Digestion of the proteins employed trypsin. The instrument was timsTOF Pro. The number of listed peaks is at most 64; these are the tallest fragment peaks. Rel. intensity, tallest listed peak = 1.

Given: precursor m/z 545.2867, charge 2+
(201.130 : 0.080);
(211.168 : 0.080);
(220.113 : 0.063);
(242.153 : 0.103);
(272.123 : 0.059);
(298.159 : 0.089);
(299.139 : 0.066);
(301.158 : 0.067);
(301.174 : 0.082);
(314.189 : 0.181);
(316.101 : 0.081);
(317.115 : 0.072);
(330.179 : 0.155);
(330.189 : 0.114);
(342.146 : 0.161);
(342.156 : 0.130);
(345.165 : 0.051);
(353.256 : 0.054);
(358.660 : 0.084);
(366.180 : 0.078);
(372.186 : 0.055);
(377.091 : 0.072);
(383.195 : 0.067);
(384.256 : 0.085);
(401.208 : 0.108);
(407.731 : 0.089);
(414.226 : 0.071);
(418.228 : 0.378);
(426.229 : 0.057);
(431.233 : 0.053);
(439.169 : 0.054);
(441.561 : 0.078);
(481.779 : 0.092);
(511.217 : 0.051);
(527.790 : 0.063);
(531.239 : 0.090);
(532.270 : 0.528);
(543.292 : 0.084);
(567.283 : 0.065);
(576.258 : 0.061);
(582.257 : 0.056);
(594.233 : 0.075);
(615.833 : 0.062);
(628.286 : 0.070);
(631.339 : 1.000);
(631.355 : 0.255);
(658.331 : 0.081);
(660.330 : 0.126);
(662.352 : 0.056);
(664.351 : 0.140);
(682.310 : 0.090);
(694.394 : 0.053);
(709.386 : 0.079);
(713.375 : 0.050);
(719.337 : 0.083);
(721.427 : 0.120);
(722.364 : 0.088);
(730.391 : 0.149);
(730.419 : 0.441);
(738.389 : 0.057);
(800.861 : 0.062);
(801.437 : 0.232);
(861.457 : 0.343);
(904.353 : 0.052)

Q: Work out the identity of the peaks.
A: {"y4": 418.228, "y5": 532.270, "y6": 631.339, "y7": 730.419, "y8": 861.457, "y8 2+": 431.233, "y4-NH3": 401.208, "y7-NH3": 713.375, "b3-H2O": 342.146, "VGD internal": 272.123}

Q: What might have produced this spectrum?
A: EVMVVNVGDK
ID confidence: high

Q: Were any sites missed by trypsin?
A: There are none.

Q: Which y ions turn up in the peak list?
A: y4, y5, y6, y7 and y8.